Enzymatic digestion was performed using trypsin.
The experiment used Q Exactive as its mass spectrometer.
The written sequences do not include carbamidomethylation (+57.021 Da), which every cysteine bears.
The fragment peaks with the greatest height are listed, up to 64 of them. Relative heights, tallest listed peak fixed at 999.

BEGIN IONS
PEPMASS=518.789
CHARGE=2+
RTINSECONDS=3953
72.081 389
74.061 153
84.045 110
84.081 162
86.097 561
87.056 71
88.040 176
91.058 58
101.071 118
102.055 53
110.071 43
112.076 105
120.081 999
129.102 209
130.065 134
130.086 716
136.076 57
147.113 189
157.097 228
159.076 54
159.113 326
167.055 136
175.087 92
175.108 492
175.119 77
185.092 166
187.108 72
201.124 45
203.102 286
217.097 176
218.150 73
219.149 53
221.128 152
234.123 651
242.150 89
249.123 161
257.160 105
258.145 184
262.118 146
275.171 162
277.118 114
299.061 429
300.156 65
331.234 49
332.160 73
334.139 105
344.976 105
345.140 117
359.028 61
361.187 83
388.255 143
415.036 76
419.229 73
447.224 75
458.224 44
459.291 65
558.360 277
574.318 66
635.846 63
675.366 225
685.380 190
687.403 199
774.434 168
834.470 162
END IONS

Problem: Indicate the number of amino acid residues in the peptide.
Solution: 9 residues long.

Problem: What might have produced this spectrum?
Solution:
1) TTFEGLIQK: secure, 99%

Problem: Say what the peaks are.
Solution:
- immonium F, 120.08
- y1-NH3, 130.09
- immonium L/I, 86.10
- a2, 175.11
- b2, 203.10
- y5, 558.36
- y1-H2O, 129.10
- y6, 687.40
- y1, 147.11
- y2-NH3, 258.15
- b2-H2O, 185.09
- immonium K-NH3, 84.08
- y7, 834.47
- y2, 275.17
- int(TF), 249.12
- a1, 74.06
- int(TF-CO), 221.13
- y3, 388.26
- immonium Q, 101.07
- int(FE), 277.12
- immonium E-H2O, 84.05
- int(FEG), 334.14
- y2-H2O, 257.16
- int(IQ), 242.15
- int(FEGL), 447.22
- b3-H2O, 332.16
- int(EGL), 300.16
- immonium E, 102.06

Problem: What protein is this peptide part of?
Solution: Protein transport protein Sec31A (sec31a, A0A8C4HUC2), residues 1300 to 1308.

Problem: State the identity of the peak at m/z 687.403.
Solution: The m/z 687.403 peak is y6, meaning the last 6 residues (EGLIQK), charge 1+.

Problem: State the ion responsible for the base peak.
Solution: m/z 120.081 is labelled immonium F, which refers to the immonium ion of phenylalanine.

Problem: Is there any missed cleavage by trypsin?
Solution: None.